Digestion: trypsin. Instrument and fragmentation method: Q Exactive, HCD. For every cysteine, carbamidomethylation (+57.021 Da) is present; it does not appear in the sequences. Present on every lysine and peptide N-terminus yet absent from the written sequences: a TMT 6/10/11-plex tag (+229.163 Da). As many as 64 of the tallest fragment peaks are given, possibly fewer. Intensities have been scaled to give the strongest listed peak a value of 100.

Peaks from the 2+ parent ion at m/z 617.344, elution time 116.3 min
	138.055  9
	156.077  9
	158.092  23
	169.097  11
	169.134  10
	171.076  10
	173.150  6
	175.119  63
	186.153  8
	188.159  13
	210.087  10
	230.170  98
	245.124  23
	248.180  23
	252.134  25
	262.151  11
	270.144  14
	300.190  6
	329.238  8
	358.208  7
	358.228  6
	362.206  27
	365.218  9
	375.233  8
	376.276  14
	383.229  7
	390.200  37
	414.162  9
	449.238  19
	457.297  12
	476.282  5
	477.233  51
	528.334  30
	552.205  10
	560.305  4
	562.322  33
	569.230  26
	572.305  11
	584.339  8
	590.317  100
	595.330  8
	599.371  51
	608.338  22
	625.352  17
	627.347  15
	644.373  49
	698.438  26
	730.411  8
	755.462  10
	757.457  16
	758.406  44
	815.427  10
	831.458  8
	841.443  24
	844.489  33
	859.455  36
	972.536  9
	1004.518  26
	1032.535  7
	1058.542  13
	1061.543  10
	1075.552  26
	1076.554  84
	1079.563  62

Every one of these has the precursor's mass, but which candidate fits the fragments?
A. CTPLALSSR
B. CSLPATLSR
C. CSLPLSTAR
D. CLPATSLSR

Option B, CSLPATLSR. The b and y ions that match come to 5 for A, 13 for B, 7 for C and 7 for D.

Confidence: confident
Assigned peaks:
* 590.32 = b3
* 230.17 = cleaved tag
* 175.12 = y1
* 477.23 = b2
* 644.37 = y6
* 758.41 = b5
* 390.20 = b1
* 859.46 = b6
* 562.32 = a3
* 844.49 = y8
* 362.21 = a1
* 252.13 = int. PAT-H2O
* 841.44 = b6-H2O
* 245.12 = y2-NH3
* 158.09 = y1-NH3
* 608.34 = p-H2O²⁺
* 449.24 = a2
* 757.46 = y7
* 627.35 = y6-NH3
* 270.14 = int. PAT
* 572.31 = b3-H2O
* 262.15 = y2
* 169.10 = int. PA
* 972.54 = b7
* 730.41 = a5
* 831.46 = a6
* 375.23 = y3
* 383.23 = int. LPAT
* 358.21 = y3-NH3
* 476.28 = y4